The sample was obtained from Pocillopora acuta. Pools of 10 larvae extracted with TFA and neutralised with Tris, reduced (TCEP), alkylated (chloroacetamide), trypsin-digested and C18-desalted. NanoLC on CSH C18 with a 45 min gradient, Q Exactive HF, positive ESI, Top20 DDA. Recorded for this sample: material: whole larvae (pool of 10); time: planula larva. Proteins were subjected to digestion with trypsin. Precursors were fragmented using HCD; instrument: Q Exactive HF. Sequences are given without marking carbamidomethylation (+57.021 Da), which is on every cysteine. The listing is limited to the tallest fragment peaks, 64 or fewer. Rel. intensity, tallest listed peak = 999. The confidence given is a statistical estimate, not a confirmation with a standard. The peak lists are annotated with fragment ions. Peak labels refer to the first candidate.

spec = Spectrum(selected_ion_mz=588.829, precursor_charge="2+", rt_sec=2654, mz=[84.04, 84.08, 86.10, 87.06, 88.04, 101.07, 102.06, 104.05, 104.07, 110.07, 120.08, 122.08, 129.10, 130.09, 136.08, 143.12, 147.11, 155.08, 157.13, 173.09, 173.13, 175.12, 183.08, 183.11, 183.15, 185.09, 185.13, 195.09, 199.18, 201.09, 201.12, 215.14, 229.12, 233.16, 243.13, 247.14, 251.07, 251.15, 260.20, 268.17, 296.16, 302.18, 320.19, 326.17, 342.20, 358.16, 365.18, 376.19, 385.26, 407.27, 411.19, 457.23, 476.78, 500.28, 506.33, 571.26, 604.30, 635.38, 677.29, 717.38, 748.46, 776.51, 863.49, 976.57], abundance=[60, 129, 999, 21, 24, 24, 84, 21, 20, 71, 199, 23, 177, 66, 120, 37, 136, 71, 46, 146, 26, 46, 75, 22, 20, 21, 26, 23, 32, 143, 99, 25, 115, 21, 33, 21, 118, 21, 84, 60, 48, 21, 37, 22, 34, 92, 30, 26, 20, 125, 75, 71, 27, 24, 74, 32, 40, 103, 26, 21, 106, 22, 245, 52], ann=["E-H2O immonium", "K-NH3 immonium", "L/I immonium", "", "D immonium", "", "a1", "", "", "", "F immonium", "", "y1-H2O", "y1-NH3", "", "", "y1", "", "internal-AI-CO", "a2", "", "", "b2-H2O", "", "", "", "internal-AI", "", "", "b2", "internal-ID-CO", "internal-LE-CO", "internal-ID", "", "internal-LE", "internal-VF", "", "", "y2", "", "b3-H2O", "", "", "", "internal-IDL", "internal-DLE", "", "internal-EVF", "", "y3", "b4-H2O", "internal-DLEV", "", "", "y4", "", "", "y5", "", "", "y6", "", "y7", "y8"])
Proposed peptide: EAIDLEVFLK (prob. 0.99)
Modified residues: none | Calculated mass: 1175.6438 Da | Matched intensity: 77% | Bond coverage: 8 of 9 | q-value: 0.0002 | Source protein: Tumor susceptibility gene 101 protein (PMEA_00021243, A0AAU9XFU7) | Measured neutral mass: 1175.643 Da